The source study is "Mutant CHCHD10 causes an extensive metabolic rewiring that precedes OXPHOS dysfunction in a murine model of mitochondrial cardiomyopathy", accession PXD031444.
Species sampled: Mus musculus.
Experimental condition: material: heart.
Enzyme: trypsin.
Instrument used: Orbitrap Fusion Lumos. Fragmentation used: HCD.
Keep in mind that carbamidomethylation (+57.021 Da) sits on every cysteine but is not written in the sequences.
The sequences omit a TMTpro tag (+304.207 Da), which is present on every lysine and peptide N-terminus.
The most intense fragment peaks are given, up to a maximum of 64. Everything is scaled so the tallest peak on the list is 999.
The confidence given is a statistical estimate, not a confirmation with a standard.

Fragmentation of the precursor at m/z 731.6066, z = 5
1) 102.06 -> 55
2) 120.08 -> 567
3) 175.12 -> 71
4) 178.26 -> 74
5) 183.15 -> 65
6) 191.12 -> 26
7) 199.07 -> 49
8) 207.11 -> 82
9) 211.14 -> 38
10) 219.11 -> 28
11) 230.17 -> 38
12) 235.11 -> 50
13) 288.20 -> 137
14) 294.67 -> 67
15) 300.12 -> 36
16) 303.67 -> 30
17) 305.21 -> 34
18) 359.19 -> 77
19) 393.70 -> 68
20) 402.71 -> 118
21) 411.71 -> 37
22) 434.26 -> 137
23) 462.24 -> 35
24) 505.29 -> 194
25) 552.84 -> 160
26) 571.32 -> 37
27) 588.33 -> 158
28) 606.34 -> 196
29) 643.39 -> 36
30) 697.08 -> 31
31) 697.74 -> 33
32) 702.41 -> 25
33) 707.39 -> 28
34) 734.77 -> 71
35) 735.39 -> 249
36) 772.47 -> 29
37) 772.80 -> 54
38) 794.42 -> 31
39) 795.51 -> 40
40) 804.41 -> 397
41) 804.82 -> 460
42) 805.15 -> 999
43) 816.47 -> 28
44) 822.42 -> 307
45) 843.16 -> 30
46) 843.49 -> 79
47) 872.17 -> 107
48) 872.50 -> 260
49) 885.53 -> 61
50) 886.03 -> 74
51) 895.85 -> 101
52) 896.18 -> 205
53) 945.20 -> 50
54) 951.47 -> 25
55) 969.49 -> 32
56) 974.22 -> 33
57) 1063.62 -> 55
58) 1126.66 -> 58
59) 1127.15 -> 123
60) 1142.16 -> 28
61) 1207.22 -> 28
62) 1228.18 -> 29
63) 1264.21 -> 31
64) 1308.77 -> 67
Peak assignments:
| m/z | ion |
|---|---|
| 175.12 | y1 +R |
| 288.20 | y2 +I |
| 571.32 | y5 +GPE |
| 552.84 | y7++ +TK |
| 702.41 | y10++ +ALD |
| 885.53 | y14++ |
| 697.08 | y16+++ +YR |
| 734.77 | y17+++ +L |
| 772.47 | y18+++ +I |
| 804.82 | y19+++ +P |
| 843.16 | y20+++ +D |
| 872.17 | y21+++ +S |
| 895.85 | y22+++ +A |
| 434.26 | b1 +E |
| 505.29 | b2 +A |
| 606.34 | b3 +T |
| 735.39 | b4 +E |
| 822.42 | b5 +S |
| 969.49 | b6 +F |
| 588.33 | b3-H2O |
| 804.41 | b5-H2O |
| 951.47 | b6-H2O |
| 707.39 | a4 |
| 794.42 | a5 |
| 183.15 | int. PI-CO |
| 191.12 | int. FA-CO |
| 207.11 | int. SF-CO |
| 211.14 | int. PI |
| 219.11 | int. FA |
| 235.11 | int. SF |
| 300.12 | int. SDP |
| 643.39 | int. PILYR |
| 102.06 | imm E |
| 120.08 | imm F |
| 305.21 | whole tag |
| 772.80 | y18+++ iso1 |
| 805.15 | y19+++ iso1 |
| 843.49 | y20+++ iso1 |
| 872.50 | y21+++ iso1 |
| 886.03 | y14++ iso1 |
| 896.18 | y22+++ iso1 |
Possible peptides:
* EATESFASDPILYRPVAVALDTKGPEIR [high]
PTMs: only the fixed ones
Molecular formula: C152[13C]14H267N37[15N]4O50
Matched intensity: 83%
Backbone bonds with an ion: 18 of 27
Source protein: Pyruvate kinase PKM (Pkm, P52480)
Residues: 93-120
Neutral mass: 3652.997 Da
Residues the ladder does not order: Y13-R14, P15-V18, A19-D21, T22-K23, G24-E26